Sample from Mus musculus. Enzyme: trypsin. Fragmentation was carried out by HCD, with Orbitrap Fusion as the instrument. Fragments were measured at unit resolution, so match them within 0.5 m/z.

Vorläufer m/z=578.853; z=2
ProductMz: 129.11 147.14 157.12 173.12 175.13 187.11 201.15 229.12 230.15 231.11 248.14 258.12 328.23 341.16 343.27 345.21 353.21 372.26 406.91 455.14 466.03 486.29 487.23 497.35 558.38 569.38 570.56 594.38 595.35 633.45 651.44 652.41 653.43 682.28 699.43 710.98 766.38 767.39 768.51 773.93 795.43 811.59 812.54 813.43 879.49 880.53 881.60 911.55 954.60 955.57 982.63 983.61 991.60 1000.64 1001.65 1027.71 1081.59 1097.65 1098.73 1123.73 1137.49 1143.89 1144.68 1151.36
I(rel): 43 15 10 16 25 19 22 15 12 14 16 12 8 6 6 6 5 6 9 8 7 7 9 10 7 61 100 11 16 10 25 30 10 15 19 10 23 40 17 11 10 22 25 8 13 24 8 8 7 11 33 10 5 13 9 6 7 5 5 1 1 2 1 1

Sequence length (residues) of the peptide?
10 amino acid residues.

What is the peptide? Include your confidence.
RGMIQLIVAR 99%

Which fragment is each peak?
m/z 129.11: a1
m/z 982.63: b9
m/z 175.13: y1
m/z 812.54: y7 or b7
m/z 699.43: y6 or b6
m/z 229.12: y2-NH3
m/z 1000.64: y9
m/z 157.12: y1-H2O
m/z 1001.65: y9 M+1
m/z 406.91: y7++ or b7++
m/z 911.55: b8
m/z 558.38: a5
m/z 954.60: a9

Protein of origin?
Partitioning defective 3 homolog (Pard3, Q99NH2), residues 673 to 682.